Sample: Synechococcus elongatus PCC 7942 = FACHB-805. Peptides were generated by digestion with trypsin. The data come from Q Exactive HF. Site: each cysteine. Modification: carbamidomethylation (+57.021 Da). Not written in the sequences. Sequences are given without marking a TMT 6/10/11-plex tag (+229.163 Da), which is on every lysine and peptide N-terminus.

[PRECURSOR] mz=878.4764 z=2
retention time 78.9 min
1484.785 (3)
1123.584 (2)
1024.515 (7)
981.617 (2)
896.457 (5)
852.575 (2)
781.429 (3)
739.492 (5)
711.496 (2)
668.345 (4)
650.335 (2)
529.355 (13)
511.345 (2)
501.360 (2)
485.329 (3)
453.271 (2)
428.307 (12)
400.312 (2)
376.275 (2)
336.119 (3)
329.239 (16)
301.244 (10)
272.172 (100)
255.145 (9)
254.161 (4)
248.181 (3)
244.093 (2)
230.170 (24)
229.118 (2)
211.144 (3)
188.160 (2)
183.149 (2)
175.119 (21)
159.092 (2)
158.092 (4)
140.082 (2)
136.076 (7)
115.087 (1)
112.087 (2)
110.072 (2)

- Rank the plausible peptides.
  VVTPLLESWDDPR 0.99

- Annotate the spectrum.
  272.17 -> y2, 230.17 -> tag ion, 175.12 -> y1, 329.24 -> b1, 529.36 -> b3, 428.31 -> b2, 301.24 -> a1, 255.15 -> y2-NH3, 739.49 -> b5, 158.09 -> y1-NH3, 254.16 -> y2-H2O, 211.14 -> int(PL), 1484.79 -> b11, 852.58 -> b6, 400.31 -> a2, 981.62 -> b7, 112.09 -> Imm-R-NH3, 159.09 -> Imm-W, 501.36 -> a3, 511.35 -> b3-H2O, 711.50 -> a5, 453.27 -> int(PLLE), 183.15 -> int(PL-CO)

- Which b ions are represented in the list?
  b1, b2, b3, b5, b6, b7 and b11.

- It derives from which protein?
  Glucose-6-phosphate 1-dehydrogenase (zwf, P29686), residues 467 to 479.